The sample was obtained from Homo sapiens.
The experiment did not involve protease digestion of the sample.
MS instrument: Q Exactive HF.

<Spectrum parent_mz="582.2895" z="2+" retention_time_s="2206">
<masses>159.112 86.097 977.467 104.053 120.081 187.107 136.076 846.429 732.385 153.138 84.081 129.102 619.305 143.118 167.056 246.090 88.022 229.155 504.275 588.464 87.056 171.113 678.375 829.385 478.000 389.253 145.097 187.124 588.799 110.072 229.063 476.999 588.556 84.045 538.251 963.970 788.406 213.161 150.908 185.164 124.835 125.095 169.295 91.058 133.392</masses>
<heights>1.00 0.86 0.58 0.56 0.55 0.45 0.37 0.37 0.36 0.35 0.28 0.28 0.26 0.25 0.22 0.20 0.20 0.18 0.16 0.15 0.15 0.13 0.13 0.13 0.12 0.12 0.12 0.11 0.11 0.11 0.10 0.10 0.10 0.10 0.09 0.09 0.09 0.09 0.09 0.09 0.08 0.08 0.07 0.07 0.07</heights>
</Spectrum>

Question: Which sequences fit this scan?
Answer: SVMNLDDLTR
Probability: 0.99

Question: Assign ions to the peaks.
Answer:
389.253	y(3)
504.275	y(4)
619.305	y(5)
732.385	y(6)
846.429	y(7)
977.467	y(8)
187.107	b(2)
159.112	a(2)
246.090	int(MN)
86.097	imm. L/I
87.056	imm. N
104.053	imm. M

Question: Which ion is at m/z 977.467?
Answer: The peak at m/z 977.467 is the ion y(8), which here means the last 8 residues (MNLDDLTR), charge 1+.

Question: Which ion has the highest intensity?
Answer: The annotation at m/z 159.112 is a(2), which stands for the first 2 residues (SV), charge 1+, minus CO.

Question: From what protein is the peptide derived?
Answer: Guanylate cyclase soluble subunit beta-1 (GUCY1B1, Q02153), residues 326 to 335.

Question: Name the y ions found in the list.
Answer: y3, y4, y5, y6, y7 and y8.